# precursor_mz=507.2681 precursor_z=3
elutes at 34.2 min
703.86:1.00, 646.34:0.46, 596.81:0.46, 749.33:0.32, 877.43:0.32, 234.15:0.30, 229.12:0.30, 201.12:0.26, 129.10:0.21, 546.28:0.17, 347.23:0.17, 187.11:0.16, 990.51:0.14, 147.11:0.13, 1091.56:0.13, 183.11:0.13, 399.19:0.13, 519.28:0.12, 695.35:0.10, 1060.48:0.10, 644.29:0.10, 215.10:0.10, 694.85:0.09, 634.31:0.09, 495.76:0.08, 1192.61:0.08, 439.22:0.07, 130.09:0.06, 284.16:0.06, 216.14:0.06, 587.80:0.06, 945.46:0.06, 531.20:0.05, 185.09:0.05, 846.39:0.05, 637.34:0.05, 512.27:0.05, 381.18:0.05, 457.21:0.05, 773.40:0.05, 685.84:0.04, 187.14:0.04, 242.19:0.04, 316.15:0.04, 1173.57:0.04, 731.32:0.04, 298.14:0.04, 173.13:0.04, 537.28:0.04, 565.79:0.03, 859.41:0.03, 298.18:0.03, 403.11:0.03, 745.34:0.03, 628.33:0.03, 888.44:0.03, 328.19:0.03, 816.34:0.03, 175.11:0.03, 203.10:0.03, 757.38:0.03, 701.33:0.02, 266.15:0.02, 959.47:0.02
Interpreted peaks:
703.86	y13++
646.34	y12++
596.81	y11++
749.33	y7
877.43	y8
234.15	y2
229.12	b2
201.12	a2
129.10	y1-H2O
546.28	y10++
347.23	y3
187.11	int N[+0.9840]V-CO
990.51	y9
147.11	y1
1091.56	y10
519.28	y5
695.35	y13-H2O++ 13C
215.10	int N[+0.9840]V
694.85	y13-H2O++
634.31	y6
495.76	y9++
1192.61	y11
439.22	y8++
130.09	y1-NH3
216.14	y2-H2O
587.80	y11-H2O++
185.09	int TT-H2O
637.34	y12-H2O++
512.27	b5-H2O
242.19	int LK
316.15	int N[+0.9840]VT
1173.57	b11
731.32	y7-H2O
298.14	int N[+0.9840]VT-H2O
537.28	y10-H2O++
859.41	y8-H2O
403.11	int DDGD
328.19	b3
175.11	int TT-CO
203.10	int TT
Proposed peptides: {"IN[+0.9840]VTTLKDDGDISK": "very strong, 99%"}
PTMs: deamidation on N2
Calculated monoisotopic mass: 1518.7777 Da
Error: +3.1 ppm
Bond coverage: 12 of 13
Protein match: Glycoprotein integral membrane protein 1 (GINM1, Q9NU53)
Taxon: Homo sapiens
Measured neutral mass: 1518.782 Da

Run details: The sample derives from Homo sapiens. Enzyme used for proteolysis: trypsin. Ions fragmented via HCD.